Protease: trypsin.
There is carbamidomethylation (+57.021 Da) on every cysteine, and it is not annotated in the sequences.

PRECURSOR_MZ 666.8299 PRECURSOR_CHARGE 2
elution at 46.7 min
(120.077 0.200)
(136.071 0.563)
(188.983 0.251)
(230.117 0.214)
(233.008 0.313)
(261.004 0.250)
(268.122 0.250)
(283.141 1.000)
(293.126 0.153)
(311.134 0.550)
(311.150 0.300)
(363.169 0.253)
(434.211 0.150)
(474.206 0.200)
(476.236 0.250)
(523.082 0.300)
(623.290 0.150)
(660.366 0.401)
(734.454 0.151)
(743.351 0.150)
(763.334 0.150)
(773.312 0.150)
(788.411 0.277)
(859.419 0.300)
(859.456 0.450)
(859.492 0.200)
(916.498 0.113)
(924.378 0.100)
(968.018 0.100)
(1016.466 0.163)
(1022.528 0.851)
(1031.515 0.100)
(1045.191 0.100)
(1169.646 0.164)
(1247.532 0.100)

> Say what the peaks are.
476.236 = y4, 660.366 = y6 +AI, 788.411 = y7 +Q, 859.456 = y8 +A, 1022.528 = y9 +Y, 311.134 = b2 +YF, 474.206 = b3 +Y, 293.126 = b2-H2O, 283.141 = a2, 363.169 = internal YAQ

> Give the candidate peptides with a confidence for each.
- YFYAQAIDDVK | very high